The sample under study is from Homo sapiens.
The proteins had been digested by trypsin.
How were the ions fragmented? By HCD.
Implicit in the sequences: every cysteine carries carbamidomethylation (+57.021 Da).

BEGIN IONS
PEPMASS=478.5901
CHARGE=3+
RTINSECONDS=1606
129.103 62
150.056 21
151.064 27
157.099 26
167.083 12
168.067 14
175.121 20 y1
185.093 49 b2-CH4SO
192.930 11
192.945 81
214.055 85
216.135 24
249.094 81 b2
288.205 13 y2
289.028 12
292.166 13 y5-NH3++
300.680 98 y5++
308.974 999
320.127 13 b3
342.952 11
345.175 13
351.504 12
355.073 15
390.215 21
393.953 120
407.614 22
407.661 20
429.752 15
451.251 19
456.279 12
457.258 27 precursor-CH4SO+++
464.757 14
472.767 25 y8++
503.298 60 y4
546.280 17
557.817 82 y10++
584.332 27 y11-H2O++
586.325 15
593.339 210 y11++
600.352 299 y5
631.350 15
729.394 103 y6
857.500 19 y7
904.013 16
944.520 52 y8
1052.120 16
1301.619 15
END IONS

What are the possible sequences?
TM[Oxidation]AGLSKEPNTLR, 99%

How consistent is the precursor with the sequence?
Computed m/z 478.5854, giving +9.8 ppm error.

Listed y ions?
y1, y2, y4, y5, y6, y7, y8, y10 and y11.